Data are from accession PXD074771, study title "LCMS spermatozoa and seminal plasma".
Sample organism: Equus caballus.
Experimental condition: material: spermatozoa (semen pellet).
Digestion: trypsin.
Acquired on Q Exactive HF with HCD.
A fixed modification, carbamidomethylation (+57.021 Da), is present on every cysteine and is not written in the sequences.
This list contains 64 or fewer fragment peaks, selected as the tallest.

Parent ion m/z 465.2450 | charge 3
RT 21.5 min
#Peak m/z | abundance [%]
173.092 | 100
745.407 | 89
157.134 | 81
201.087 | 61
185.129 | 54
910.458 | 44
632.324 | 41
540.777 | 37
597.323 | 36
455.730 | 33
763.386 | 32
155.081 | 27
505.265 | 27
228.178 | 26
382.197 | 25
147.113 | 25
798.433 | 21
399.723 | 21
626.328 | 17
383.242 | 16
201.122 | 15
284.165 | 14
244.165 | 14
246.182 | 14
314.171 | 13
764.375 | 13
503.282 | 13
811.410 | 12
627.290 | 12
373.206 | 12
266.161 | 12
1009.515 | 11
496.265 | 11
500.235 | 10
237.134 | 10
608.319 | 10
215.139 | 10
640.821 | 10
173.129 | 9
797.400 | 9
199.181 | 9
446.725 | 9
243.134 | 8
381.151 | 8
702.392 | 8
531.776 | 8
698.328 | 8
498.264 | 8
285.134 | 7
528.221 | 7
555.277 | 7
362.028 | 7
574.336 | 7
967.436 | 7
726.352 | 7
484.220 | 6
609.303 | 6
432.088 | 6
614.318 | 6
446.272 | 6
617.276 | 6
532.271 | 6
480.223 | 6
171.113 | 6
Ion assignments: y1 (147.11); int LA-CO (157.13); int AV (171.11); a2 (173.09); int LA (185.13); b2 (201.09); int EL-CO (215.14); int VH (237.13); int EL (243.13); y2-H2O (266.16); int FH (285.13); b3 (314.17); int HQD (381.15); y6++ (382.20); y3 (383.24); y7-H2O++ (446.73); y7++ (455.73); int HQDV (480.22); y8-H2O++ (496.27); y4 (498.26); y8++ (505.27); int FHQD (528.22); y9-H2O++ (531.78); y9-NH3++ (532.27); y9++ (540.78); y10++ (597.32); y5-H2O (608.32); y5-NH3 (609.30); y5 (626.33); y6 (763.39); y7 (910.46); y8 (1009.52)
Potential peptides: {"AELAVFHQDVHK": 0.99}
Mods: none | Formula: C63H96N18O18 | Calculated monoisotopic mass: 1392.7150 Da | Error: -1.3 ppm | Cleavages seen: 9 of 11 | Taxon: Equus caballus | Observed mass: 1392.713 Da | Stretches of unproven order: A1-E2, V10-H11